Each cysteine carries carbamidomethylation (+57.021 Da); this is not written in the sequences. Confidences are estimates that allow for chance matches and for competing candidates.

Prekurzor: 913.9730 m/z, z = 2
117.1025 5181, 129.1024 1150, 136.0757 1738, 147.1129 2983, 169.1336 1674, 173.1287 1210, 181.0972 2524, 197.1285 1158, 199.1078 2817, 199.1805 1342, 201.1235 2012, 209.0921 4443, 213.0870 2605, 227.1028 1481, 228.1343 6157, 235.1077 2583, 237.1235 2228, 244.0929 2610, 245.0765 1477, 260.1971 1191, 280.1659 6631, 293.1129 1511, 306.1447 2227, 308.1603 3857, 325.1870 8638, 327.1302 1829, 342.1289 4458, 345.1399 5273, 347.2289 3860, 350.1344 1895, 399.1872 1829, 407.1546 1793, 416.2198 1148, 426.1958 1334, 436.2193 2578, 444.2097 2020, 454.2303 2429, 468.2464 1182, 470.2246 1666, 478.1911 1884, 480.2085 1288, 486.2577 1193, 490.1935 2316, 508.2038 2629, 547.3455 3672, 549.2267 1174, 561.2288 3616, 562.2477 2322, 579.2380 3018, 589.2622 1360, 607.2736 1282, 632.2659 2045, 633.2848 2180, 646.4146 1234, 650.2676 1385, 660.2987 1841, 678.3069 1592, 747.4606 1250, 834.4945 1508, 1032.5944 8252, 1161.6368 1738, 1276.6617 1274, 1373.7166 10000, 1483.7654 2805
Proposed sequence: EPVQPDEPTSTVSISIK (very strong, 99%)
PTMs: none
Chemical formula: C79H131N19O30
Monoisotopic mass: 1825.9309 Da
Precursor mass error: +0.3 ppm
Explained intensity: 43%
Bond coverage: 12 of 16
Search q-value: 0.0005
Measured neutral mass: 1825.931 Da
Ion assignments: y_1-H2O at 129.1024, y_1 at 147.1129, a_2 at 199.1078, b_2-H2O at 209.0921, b_2 at 227.1028, y_2 at 260.1971, b_3-H2O at 308.1603, int PVQ at 325.1870, int PDE at 342.1289, y_3 at 347.2289, b_4-H2O at 436.2193, b_4 at 454.2303, int PTSTV at 486.2577, y_5 at 547.3455, y_6 at 646.4146, y_7 at 747.4606, y_8 at 834.4945, y_10 at 1032.5944, y_11 at 1161.6368, y_12 at 1276.6617, y_13 at 1373.7166, y_14-H2O at 1483.7654

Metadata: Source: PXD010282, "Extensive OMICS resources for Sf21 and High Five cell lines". Organisms in this study: Spodoptera frugiperda and Trichoplusia ni. The sample: strain: Sf21; material: cells; extract: tryptic peptides, high pH reversed-phase prefractionated; method: MaxQuant Andromeda peak list, HCD FTMS. The digestion used trypsin. Fragment m/z values are singly charged equivalents where a charge could be assigned, and as recorded otherwise.